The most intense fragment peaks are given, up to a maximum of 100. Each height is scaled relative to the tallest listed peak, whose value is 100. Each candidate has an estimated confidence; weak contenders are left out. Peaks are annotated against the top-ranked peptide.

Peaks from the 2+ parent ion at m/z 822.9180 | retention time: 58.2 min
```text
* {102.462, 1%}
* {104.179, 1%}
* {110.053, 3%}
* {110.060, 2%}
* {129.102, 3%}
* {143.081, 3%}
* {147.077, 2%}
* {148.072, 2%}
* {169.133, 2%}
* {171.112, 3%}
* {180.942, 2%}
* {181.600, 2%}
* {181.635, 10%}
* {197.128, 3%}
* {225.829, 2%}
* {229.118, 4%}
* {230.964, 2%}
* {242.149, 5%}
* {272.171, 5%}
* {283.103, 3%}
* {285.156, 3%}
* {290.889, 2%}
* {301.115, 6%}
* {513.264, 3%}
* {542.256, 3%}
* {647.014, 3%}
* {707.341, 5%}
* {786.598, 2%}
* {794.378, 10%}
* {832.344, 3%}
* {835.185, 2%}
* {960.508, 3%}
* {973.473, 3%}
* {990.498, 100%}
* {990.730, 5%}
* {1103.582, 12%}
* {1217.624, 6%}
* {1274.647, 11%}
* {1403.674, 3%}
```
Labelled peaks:
272.171,y2+ +PR
707.341,y6+
794.378,y7+ +S
990.498,y9+ +PV
1103.582,y10+ +L
1217.624,y11+ +N
1274.647,y12+ +G
143.081,b2+ +AA
242.149,b3+ +V
542.256,b6+ +EGN
973.473,y9-NH3+
169.133,internal PV-CO
171.112,internal AV
197.128,internal PV
229.118,internal VE
283.103,internal EGN-H2O
285.156,internal GNL
301.115,internal EGN
Ranked matches:
  AAVEGNLPVSGQYSPR (prob. 99%)
Modifications: none | Backbone bonds with an ion: 9 of 15 | Source protein: 6-phosphogluconate dehydrogenase, decarboxylating 1, chloroplastic (PGD1, Q9SH69) | Species: Arabidopsis thaliana | Measured neutral mass: 1643.821 Da

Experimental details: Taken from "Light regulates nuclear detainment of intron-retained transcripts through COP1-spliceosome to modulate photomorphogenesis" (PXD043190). The sample was taken from Arabidopsis thaliana. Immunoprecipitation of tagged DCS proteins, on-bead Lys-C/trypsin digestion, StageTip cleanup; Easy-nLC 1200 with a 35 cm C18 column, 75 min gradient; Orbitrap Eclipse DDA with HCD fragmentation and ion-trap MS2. The sample: genotype: DCS2 overexpression (YFP tag); treatment: immunoprecipitation bait DCS2 (YFP tag). The enzyme used for digestion was trypsin. Fragmentation technique: HCD.